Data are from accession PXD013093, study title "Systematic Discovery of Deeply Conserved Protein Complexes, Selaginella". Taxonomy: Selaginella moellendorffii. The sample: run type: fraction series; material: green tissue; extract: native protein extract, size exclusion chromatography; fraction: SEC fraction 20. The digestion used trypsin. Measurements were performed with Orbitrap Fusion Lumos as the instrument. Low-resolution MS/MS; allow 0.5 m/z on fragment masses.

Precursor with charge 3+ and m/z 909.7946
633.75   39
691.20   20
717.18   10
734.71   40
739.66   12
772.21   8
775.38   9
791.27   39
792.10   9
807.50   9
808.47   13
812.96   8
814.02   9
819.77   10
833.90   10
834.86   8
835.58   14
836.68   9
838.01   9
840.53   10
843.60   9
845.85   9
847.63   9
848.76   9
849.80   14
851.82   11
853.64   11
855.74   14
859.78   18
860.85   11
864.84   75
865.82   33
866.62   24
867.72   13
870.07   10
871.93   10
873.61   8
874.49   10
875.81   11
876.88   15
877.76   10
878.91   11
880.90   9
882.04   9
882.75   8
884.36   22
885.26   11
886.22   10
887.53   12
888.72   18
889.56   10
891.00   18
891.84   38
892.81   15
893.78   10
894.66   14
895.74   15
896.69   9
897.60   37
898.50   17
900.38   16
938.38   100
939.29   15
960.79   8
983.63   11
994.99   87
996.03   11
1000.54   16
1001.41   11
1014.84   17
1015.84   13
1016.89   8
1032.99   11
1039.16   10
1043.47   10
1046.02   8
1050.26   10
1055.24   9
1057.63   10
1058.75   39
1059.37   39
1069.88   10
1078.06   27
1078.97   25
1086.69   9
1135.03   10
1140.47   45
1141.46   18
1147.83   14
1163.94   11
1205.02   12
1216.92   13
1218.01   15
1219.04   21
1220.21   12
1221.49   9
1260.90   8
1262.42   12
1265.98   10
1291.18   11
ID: FGDEYQLFFISDPEGDKPLAAIVR
ID confidence: very strong, 99%
Not ruled out: n/a
Modified residues: none | Formula: C127H187N29O38 | Monoisotopic mass: 2726.3592 Da | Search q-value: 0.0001 | Observed mass: 2726.362 Da | Residues whose order the peaks leave open: F1-G2, D3-E4, Q6-L7, S11-D12, P13-G15, D16-P18, L19-R24
Labelled peaks: [(633.75, "y12^2"), (734.71, "y14^2"), (791.27, "y15^2"), (864.84, "y16^2"), (873.61, "b15^2"), (938.38, "y17^2"), (994.99, "b17^2 or y18^2"), (1000.54, "b8"), (1001.41, "b8+i"), (1043.47, "b18^2"), (1058.75, "y19^2"), (1140.47, "y20^2"), (1262.42, "y22^2")]